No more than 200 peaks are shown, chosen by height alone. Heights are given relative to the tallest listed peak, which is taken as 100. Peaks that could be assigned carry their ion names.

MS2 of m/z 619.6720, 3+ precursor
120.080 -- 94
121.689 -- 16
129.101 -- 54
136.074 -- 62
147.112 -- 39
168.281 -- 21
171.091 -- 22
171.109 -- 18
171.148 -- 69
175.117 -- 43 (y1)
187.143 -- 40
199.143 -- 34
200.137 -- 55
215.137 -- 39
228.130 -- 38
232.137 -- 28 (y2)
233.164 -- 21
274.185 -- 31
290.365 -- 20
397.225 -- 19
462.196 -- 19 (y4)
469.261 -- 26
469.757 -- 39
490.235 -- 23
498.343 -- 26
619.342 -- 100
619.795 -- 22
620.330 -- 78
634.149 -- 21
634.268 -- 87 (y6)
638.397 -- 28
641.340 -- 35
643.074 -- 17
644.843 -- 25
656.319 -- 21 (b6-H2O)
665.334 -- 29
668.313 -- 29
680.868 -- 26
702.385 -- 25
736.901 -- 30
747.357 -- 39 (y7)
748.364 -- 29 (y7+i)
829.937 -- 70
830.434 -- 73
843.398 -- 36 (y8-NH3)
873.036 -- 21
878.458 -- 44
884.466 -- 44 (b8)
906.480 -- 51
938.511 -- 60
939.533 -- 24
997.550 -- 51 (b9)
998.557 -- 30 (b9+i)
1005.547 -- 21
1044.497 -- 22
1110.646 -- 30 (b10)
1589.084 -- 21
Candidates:
#1 KLDSETPLLLITADDGR (high, 90%)
Modifications: none
Molecular formula: C80H137N21O29
Matched intensity: 21%
Backbone bonds with an ion: 7 of 16
Residues the ladder does not order: K1-L8, T12-A13

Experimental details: The sample was digested using trypsin. The measurements used Orbitrap Exploris 480 as the mass spectrometer and HCD for fragmentation.